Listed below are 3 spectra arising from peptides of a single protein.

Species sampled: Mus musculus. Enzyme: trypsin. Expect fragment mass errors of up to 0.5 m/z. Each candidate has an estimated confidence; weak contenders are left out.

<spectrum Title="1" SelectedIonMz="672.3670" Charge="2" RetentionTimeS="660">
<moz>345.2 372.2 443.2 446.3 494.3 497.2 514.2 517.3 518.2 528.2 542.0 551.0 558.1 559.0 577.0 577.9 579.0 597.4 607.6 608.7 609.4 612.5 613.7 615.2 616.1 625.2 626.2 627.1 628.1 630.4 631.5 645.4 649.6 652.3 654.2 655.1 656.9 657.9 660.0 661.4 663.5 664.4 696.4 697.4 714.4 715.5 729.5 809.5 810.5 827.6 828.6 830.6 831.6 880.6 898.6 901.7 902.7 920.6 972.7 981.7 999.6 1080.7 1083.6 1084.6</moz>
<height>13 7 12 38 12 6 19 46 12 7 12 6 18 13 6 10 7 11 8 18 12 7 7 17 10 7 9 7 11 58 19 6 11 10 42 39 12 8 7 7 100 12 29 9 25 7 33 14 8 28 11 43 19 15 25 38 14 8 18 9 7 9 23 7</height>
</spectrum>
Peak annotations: {"y3": 345.2, "y4": 446.3, "y5": 517.3, "y6": 630.4, "y7": 729.5, "y8": 830.6, "y9": 901.7, "y10": 972.7, "y11^2+": 551.0, "b4": 372.2, "b5": 443.2, "b6": 514.2, "b8": 714.4, "b9": 827.6, "b10": 898.6, "b11": 999.6, "y6-H2O": 612.5, "b6-NH3": 497.2, "b7-H2O": 597.4, "b8-H2O": 696.4, "b9-H2O": 809.5, "b10-H2O": 880.6, "b12-H2O": 1080.7, "precursor-H2O^2+": 663.5, "y5 iso1": 518.2, "y6 iso1": 631.5, "b8-H2O iso1": 697.4, "b8 iso1": 715.5, "b9 iso1": 828.6, "y8 iso1": 831.6, "y9 iso1": 902.7}
Assignment: GGEQAATVLATVAR - 0.99

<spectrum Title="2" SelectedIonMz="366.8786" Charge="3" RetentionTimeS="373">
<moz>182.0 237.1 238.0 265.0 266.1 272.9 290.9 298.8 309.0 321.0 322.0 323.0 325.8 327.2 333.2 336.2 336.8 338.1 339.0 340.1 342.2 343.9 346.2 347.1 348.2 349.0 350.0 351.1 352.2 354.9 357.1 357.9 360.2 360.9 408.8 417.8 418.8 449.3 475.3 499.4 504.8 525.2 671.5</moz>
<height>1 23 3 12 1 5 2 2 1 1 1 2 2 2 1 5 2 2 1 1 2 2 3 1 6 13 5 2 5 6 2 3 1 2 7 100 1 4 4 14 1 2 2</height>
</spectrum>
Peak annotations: {"y4": 475.3, "y6^2+": 336.2, "y7^2+": 417.8, "y8^2+": 499.4, "b2": 265.0, "y3-NH3": 357.1, "a2": 237.1}
Assignment: TYYPVTVKK - 0.95

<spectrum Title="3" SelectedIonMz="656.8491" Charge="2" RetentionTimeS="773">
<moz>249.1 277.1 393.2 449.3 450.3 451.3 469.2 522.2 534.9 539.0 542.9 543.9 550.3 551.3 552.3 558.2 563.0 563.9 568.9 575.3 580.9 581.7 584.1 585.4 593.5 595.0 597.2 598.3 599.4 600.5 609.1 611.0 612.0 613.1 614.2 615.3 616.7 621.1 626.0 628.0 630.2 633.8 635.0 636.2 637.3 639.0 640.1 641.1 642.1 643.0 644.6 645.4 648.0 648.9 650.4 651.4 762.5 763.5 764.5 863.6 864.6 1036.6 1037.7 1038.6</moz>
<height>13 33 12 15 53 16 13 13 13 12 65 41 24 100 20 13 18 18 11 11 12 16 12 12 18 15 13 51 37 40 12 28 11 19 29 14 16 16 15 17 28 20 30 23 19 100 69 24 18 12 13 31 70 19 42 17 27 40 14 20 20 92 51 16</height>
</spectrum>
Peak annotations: {"y3": 393.2, "y4": 450.3, "y5": 551.3, "y6": 650.4, "y7": 763.5, "y8": 864.6, "y10": 1036.6, "y11^2+": 600.5, "b2": 277.1, "b4": 449.3, "b5": 550.3, "b7": 762.5, "b8": 863.6, "b6-H2O": 645.4, "a2": 249.1, "precursor-H2O^2+": 648.0, "y4 iso1": 451.3, "y5 iso1": 552.3, "y6 iso1": 651.4, "y7 iso1": 764.5, "y10 iso1": 1037.7}
Assignment: LYGDTLVTGFAR - 0.99

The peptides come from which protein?
Methylcrotonoyl-CoA carboxylase beta chain, mitochondrial (Mccc2, Q3ULD5).

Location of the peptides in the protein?
TYYPVTVKK (144-152), LYGDTLVTGFAR (350-361), GGEQAATVLATVAR (474-487).

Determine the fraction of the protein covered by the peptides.
6% of the protein: 35 of 563 residues.